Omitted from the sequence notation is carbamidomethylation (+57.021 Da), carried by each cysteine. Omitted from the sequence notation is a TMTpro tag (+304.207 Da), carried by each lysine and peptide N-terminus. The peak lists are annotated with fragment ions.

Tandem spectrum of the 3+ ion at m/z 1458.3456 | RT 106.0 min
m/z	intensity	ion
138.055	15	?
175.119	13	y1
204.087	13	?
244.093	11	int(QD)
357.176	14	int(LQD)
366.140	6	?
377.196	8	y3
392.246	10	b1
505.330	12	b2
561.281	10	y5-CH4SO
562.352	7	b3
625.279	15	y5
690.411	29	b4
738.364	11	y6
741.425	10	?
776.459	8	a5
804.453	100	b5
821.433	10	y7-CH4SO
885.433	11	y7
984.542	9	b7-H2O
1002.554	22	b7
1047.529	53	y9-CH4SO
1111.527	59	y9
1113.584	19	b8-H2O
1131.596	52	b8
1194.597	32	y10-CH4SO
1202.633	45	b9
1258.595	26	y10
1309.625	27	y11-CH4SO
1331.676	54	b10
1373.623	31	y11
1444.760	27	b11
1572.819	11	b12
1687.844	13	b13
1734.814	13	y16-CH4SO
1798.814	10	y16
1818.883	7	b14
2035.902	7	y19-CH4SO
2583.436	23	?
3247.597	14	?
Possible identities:
1. SLGQNPTEAELQDMINEVDADGN[-17.0265]GTIDFPEFLTM[+15.9949]MAR (confidence 0.55)
2. SLGQNPTEAELQDMIN[-17.0265]EVDADGNGTIDFPEFLTM[+15.9949]MAR (confidence 0.10)
Observed mass: 4372.015 Da

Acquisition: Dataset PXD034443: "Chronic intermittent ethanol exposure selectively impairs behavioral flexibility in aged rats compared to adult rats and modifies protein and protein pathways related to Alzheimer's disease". Derived from Rattus norvegicus. Sample details: material: hippocampus; time: aged (70 weeks old at start); tmt mix: ethanol gavage and water gavage rats; fraction: 19. Protein digestion was performed with trypsin. The experiment used Q Exactive HF as its mass spectrometer.